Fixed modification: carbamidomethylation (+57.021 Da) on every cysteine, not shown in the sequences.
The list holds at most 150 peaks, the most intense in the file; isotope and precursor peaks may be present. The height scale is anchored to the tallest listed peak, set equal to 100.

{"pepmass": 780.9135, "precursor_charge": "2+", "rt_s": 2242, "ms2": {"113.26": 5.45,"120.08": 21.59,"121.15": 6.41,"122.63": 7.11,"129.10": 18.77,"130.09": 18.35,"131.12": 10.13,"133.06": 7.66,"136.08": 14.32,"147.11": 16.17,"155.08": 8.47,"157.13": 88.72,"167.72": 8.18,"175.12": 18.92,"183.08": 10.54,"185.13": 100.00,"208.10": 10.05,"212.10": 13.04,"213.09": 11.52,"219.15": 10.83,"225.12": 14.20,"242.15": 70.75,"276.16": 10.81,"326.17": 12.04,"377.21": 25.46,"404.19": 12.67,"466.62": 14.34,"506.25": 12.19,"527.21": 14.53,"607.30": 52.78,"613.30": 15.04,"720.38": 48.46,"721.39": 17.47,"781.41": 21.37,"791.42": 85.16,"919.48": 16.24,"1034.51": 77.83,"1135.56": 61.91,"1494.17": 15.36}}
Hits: {"AILQTDQALTETEK": "firm, 99%"}
Molecular formula: C66H113N17O26; Monoisotopic mass: 1559.8043 Da; Share of listed intensity explained: 72%; Backbone bonds with an ion: 11 of 13; Species: Homo sapiens; Residues the ladder does not order: A1-I2, L3-Q4
Fragment ions:
- 147.11: y1
- 276.16: y2
- 377.21: y3
- 506.25: y4
- 607.30: y5
- 720.38: y6
- 791.42: y7
- 919.48: y8
- 1034.51: y9
- 1135.56: y10
- 185.13: b2
- 129.10: y1-H2O
- 130.09: y1-NH3
- 157.13: a2
- 242.15: internal-LQ
- 721.39: y6 13C

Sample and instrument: The sample was sourced from Homo sapiens. The method of fragmentation was HCD.